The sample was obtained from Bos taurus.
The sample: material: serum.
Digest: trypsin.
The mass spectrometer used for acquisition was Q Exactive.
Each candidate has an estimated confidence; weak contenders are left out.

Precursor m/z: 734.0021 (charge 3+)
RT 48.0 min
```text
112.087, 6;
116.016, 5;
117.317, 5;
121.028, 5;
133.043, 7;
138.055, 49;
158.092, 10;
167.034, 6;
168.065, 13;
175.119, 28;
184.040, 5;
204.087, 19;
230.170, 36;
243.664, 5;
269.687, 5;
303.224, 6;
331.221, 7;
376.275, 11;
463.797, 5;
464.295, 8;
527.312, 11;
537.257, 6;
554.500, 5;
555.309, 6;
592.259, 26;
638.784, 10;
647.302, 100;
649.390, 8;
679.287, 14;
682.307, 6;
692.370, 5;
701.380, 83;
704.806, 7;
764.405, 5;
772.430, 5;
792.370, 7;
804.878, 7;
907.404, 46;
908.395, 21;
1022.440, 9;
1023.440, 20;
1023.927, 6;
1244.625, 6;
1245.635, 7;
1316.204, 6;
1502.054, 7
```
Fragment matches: y1 at 175.119, y9 at 1023.440, y11^2 at 647.302, y12^2 at 704.806, y14^2 at 804.878, b3 at 592.259, b4 at 679.287, b5 at 792.370, b6 at 907.404, y1-NH3 at 158.092, y11-NH3^2 at 638.784, imm. R-NH3 at 112.087, imm. C(cam) at 133.043, whole tag at 230.170
Possible sequences:
  (tmt)-SC(cam)DSLN(deam)NRC(cam)EGSSVQTR | high
Mods: a TMT 6/10/11-plex tag on the N-terminus, carbamidomethylation on C2, deamidation on N6 and carbamidomethylation on C9 | Molecular formula: C81[13C]4H143N28[15N]O35S2 | Theoretical neutral mass: 2198.9847 Da | Error: -0.1 ppm | Explained intensity: 48% | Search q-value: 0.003 | Order taken from the database: S1-D3, N7-R8, C9-T16